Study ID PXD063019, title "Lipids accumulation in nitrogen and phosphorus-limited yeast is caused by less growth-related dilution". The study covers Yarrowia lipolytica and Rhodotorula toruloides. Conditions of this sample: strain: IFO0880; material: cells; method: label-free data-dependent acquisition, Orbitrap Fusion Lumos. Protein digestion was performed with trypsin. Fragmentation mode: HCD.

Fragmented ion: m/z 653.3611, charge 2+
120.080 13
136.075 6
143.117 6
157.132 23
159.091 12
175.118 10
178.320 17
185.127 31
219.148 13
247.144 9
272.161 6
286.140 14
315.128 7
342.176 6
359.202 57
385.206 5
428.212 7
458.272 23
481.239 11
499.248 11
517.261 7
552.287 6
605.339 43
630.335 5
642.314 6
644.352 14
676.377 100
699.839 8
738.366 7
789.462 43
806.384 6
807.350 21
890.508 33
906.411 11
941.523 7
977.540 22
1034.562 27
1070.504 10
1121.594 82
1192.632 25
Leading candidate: IASGSTIAFVPSR - 0.99
Modified residues: none; Molecular formula: C58H96N16O18; Error: -0.9 ppm; Explained intensity: 78%; Bonds covered: 11 of 12; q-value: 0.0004; Order not fixed by the main ion series: P11-S12
Assigned peaks: imm F (120.080); a2 (157.132); y1 (175.118); b2 (185.127); int FV-CO (219.148); int FV (247.144); b3 (272.161); y3-NH3 (342.176); y3 (359.202); y4 (458.272); b6-H2O (499.248); b6 (517.261); y5 (605.339); precursor-H2O++ (644.352); y6 (676.377); y7 (789.462); y8 (890.508); y9 (977.540); y10 (1034.562); y11 (1121.594); y12 (1192.632)